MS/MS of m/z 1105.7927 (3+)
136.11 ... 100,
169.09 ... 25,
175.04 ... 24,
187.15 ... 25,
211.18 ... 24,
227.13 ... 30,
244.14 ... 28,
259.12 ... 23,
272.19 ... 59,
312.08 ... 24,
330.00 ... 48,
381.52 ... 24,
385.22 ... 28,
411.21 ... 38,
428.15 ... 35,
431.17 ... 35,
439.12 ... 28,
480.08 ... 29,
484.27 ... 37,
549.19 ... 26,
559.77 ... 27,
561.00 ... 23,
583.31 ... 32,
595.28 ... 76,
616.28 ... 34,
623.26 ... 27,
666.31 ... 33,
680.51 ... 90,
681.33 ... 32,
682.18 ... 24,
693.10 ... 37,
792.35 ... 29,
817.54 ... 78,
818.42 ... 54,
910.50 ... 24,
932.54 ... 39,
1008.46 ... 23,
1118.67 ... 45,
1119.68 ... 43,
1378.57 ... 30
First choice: QDS(ph)DS(ph)DVVDVEDTEQDFIGEDHPVVIPR (prob. 50%); or QDS(ph)DSDVVDVEDT(ph)EQDFIGEDHPVVIPR (prob. 25%); or QDSDS(ph)DVVDVEDT(ph)EQDFIGEDHPVVIPR (prob. 20%)
Protein: Calmodulin-regulated spectrin-associated protein 1 (Camsap1, A2AHC3) | Residues: 732-759 | Taxon: Mus musculus | Precursor neutral mass: 3314.356 Da
Annotated peaks, assuming the first: 175.04 [y1] | 227.13 [b2-NH3] | 244.14 [b2] | 272.19 [y2] | 385.22 [y3] | 411.21 [b3] | 428.15 [b4-H3PO4] | 484.27 [y4] | 559.77 [y10++] | 583.31 [y5] | 595.28 [b5-H3PO4] | 616.28 [y11++] | 680.51 [y6] | 681.33 [y6 13C] | 693.10 [b5] | 817.54 [y7] | 932.54 [y8] | 1118.67 [y10] | 1378.57 [y12]

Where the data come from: Sample organism: Mus musculus. Acquisition was done on Orbitrap Fusion Lumos. Expect fragment mass errors of up to 0.5 m/z.